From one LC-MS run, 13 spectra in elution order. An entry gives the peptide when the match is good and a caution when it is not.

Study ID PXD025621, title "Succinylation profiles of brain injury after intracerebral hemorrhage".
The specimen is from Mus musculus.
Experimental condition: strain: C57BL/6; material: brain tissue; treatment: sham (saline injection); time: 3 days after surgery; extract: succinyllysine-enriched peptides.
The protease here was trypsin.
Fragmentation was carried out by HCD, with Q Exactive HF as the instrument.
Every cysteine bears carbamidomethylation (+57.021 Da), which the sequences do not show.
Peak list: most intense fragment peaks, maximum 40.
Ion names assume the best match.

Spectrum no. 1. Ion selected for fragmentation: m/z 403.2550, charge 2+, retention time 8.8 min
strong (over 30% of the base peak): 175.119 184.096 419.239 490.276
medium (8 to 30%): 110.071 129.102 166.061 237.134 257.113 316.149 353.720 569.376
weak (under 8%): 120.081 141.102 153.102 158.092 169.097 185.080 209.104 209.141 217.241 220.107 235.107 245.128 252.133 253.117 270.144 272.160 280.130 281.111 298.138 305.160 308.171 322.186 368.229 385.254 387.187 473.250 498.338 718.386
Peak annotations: immonium H (110.071), y1-NH3 (158.092), y1 (175.119), a2 (209.141), b2 (237.134), b3 (308.171), int. HAI (322.186), y6²⁺ (353.720), y3-NH3 (368.229), y3 (385.254), int. HAIP (419.239), y4 (498.338), y5 (569.376)
Leading candidate: VHAIPLR
How sure: good, 90%
Formula: C37H64N12O8
Matched intensity: 35%

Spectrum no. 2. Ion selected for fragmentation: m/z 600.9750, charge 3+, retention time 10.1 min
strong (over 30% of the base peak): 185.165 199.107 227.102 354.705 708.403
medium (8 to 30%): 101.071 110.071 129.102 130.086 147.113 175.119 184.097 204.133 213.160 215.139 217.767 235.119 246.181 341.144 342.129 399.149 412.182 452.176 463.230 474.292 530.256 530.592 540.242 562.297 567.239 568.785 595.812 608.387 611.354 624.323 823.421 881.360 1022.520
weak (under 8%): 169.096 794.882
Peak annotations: nothing assigned
Leading candidate: unidentified

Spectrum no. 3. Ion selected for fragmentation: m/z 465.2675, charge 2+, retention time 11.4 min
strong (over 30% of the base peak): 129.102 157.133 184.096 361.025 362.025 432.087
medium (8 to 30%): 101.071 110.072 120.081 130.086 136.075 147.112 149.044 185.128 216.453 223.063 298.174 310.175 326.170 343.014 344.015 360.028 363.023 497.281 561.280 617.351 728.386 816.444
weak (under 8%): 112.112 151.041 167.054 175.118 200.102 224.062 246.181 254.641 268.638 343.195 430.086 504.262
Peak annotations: immonium Q (101.071), y1-H2O (129.102), y1-NH3 (130.086), y1 (147.112), a2 (157.133), b2 (185.128), y2 (246.181), y4 (504.262), y5 (617.351), y6-NH3 (728.386), y7 (816.444)
Leading candidate: IAQLEEVK
How sure: good, 95%
Formula: C41H72N10O14
Matched intensity: 25%
Taxon: Mus musculus

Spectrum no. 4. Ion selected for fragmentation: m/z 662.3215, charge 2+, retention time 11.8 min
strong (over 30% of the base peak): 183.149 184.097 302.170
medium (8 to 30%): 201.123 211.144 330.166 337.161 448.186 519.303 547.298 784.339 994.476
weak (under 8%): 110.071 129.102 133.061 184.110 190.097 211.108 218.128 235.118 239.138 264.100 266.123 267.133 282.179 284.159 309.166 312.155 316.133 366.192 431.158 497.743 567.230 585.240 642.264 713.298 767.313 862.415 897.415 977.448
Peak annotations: nothing assigned
Leading candidate: not identified

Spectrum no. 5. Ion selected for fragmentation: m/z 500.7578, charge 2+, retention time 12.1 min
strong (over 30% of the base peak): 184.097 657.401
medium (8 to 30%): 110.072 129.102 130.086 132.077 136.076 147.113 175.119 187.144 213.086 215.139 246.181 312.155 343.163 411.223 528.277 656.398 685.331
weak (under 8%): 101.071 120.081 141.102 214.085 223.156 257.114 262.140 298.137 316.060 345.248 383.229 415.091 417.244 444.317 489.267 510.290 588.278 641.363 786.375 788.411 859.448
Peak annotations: immonium Y (136.076), y1 (175.119), a2 (187.144), b2 (215.139), y4 (588.278), y5 (685.331), y6 (786.375)
Leading candidate: TLTPSYYR
How sure: fair, 80%

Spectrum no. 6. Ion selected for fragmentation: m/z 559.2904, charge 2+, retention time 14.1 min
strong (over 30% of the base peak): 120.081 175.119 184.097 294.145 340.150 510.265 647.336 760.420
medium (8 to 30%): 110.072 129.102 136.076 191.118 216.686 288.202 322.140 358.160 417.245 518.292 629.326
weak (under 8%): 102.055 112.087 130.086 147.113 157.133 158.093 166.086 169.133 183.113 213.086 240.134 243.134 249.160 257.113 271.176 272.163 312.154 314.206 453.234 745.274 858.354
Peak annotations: a1 (102.055), immonium R-NH3 (112.087), y1-NH3 (158.093), y1 (175.119), int. IE (243.134), y2-NH3 (271.176), y2 (288.202), b2-H2O (340.150), b2 (358.160), y3 (417.245), b3-H2O (453.234), y4 (518.292), y5-H2O (629.326), y5 (647.336), y6 (760.420)
Leading candidate: EK[+100.0160]IETELR
How sure: firm, 99%
Formula: C47H80N12O19
Matched intensity: 42%

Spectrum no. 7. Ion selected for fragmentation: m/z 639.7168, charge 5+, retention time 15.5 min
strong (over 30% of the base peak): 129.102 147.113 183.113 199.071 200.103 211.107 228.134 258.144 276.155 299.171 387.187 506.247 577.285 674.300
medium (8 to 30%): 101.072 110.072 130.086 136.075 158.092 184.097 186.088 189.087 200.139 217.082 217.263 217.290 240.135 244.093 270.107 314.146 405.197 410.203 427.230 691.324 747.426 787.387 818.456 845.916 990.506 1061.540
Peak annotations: nothing assigned
Leading candidate: no peptide assigned

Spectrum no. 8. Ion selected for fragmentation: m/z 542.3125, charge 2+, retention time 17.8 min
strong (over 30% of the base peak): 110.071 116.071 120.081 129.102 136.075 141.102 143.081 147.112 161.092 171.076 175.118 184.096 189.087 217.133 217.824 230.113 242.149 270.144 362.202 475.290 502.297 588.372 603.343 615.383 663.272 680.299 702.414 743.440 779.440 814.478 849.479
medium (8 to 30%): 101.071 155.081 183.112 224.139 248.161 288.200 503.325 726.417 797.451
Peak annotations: immonium Q (101.071), y1 (175.118), y2 (288.200), y4 (615.383), y5-NH3 (726.417), y5 (743.440)
Leading candidate: KPDQVK[+100.0160]LR
How sure: fair, 75%

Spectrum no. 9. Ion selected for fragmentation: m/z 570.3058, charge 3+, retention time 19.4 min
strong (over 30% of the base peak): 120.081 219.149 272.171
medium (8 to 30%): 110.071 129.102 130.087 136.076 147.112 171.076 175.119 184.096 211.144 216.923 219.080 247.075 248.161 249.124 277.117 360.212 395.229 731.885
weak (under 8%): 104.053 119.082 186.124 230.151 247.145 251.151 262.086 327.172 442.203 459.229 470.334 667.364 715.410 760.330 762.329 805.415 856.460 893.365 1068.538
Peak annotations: immonium F (120.081), y1-H2O (129.102), y1-NH3 (130.087), y1 (147.112), a2 (219.149), y2-H2O (230.151), b2 (247.145), y2 (248.161), y3 (395.229), y12²⁺ (667.364), y13²⁺ (731.885), y14²⁺ (805.415)
Leading candidate: VFEGNRPTNSIVFTK
How sure: good, 90%
Formula: C77H121N21O23
Matched intensity: 41%
Taxon: Mus musculus

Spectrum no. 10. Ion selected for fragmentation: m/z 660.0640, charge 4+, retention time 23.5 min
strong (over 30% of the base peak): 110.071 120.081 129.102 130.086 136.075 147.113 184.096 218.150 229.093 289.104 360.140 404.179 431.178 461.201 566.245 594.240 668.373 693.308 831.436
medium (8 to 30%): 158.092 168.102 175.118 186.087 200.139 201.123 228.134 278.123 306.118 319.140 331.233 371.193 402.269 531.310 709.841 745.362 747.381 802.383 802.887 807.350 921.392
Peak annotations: nothing assigned
Leading candidate: no reliable match

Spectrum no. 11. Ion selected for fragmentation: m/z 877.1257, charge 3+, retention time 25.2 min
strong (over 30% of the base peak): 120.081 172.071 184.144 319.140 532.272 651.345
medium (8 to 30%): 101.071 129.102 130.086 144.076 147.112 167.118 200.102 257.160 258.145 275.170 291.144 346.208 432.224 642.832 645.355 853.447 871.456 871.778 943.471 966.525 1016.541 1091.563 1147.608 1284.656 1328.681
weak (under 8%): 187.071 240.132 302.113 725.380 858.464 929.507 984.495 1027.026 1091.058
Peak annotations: nothing assigned
Leading candidate: unidentified

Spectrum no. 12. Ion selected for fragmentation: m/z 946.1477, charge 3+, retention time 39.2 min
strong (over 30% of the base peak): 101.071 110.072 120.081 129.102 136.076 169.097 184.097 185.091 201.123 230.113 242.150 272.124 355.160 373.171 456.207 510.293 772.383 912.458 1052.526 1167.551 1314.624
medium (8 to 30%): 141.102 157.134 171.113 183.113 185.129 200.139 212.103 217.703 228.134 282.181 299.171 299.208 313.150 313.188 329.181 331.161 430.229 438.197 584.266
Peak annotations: nothing assigned
Leading candidate: unknown

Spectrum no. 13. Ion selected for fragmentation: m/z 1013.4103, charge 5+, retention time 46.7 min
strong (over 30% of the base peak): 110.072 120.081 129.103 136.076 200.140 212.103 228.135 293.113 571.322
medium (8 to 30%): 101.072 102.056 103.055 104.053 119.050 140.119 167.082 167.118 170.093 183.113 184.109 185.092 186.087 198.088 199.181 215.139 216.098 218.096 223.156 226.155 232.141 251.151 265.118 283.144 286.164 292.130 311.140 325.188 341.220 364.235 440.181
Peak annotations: nothing assigned
Leading candidate: unidentified